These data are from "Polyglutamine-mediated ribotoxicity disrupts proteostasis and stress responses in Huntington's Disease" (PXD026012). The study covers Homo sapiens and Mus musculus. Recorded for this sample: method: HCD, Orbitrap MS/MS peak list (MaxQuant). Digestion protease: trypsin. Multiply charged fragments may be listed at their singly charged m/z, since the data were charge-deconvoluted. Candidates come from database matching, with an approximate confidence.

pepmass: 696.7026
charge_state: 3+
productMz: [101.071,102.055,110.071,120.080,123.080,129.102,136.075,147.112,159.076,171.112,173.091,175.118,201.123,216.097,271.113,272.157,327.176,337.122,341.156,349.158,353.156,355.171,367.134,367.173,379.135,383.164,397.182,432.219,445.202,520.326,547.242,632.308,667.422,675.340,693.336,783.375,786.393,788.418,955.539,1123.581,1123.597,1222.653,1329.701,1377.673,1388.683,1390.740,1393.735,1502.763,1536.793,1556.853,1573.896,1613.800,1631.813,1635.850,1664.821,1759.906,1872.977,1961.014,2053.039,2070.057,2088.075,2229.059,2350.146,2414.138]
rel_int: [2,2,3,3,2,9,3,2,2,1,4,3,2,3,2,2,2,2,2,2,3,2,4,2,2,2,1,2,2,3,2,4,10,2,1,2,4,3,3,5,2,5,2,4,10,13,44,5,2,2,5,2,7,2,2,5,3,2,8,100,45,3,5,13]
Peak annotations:
ion	m/z
y1 +R	175.118
y4 +EGA	432.219
y5 +D	547.242
y6 +K	675.340
y7 +L	788.418
y14	1502.763
y15 +E	1631.813
y16 +K	1759.906
y17 +L	1872.977
b2 +QS	216.097
y15-H2O	1613.800
a1	101.071
precursor	2088.075
E immonium	102.055
Assignment: QSLKELSLASNELKDEGAR - 90%
Chemical formula: C87H150N26O33
Monoisotopic mass: 2087.0859 Da
Bond coverage: 9 of 18
Protein match: Ribonuclease inhibitor (Rnh1, Q91VI7)
Organism: Mus musculus
Observed mass: 2087.086 Da
Order taken from the database: Q1-S2, L6-E12, E16-A18